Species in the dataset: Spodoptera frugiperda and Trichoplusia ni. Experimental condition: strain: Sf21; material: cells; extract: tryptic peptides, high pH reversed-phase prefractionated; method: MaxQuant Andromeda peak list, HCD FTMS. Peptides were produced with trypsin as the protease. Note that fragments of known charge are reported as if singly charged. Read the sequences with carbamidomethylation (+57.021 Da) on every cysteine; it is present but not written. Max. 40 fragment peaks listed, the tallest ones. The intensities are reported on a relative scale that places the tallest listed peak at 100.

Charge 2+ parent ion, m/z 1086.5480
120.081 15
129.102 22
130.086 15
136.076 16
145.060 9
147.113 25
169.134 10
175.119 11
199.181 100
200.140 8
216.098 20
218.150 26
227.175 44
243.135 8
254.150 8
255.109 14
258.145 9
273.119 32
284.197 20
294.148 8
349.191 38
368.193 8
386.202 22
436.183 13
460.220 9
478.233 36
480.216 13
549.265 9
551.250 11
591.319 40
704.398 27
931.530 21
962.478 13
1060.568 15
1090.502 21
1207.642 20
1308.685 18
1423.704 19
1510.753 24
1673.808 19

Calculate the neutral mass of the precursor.
Taking the proton mass 1.00728 off the m/z and then multiplying by 2 gives 2171.081 Da.

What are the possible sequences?
IIGSQYSDTFENLLLEMAK (near certain, 99%)

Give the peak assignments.
imm(F) (120.08); y1-18 (129.10); y1-17 (130.09); imm(Y) (136.08); int(GS) (145.06); y1 (147.11); a2 (199.18); y2-18 (200.14); int(SQ) (216.10); y2 (218.15); b2 (227.18); int(LE) (243.14); int(GSQ-18) (255.11); int(IGS) (258.15); int(GSQ) (273.12); b3 (284.20); y3 (349.19); int(IGSQ) (386.20); int(GSQY) (436.18); y4-18 (460.22); y4 (478.23); y5 (591.32); y6 (704.40); y8 (931.53); y9 (1060.57); y10 (1207.64); y11 (1308.69); y12 (1423.70); y13 (1510.75); y14 (1673.81)

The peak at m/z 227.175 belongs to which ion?
At m/z 227.175 the ion is b2, which denotes the first 2 residues (II), charge 1+.

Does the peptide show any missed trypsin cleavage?
No site was missed.

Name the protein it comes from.
SFRICE_006854 (LOC118279440, A0A2H1W627, Spodoptera frugiperda), residues 469 to 487.